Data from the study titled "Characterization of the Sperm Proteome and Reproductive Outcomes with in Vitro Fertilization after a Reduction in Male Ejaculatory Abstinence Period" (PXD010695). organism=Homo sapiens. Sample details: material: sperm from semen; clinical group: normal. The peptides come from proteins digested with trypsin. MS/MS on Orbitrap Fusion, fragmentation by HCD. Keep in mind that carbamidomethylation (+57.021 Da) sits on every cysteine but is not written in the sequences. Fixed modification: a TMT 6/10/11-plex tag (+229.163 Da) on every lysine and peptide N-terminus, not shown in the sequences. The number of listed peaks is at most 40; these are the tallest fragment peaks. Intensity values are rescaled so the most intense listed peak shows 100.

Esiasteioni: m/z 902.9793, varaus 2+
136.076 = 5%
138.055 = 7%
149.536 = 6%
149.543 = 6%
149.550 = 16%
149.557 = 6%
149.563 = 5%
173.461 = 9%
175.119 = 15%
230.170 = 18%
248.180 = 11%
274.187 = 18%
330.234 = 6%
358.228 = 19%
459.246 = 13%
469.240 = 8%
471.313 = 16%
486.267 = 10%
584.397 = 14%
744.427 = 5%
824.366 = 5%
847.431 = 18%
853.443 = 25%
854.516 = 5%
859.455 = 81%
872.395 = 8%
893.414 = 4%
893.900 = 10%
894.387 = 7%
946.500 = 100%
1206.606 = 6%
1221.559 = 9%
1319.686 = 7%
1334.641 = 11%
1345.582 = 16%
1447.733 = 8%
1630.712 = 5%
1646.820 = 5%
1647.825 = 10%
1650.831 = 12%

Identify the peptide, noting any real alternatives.
QLICDPSYIPDRV
Est. probability: 0.99
Also possible: none

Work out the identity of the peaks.
Y immonium (136.076), whole tag (230.170), y(2)+ (274.187), a(1)+ (330.234), b(1)+ (358.228), y(4)-NH3+ (469.240), b(2)+ (471.313), y(4)+ (486.267), b(3)+ (584.397), b(4)+ (744.427), b(5)+ (859.455), y(8)+ (946.500), b(8)+ (1206.606), y(10)+ (1221.559), b(9)+ (1319.686), y(11)+ (1334.641), y(12)+ (1447.733)

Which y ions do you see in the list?
y2, y4, y8, y10, y11 and y12.

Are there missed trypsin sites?
Missed after R12; count 1.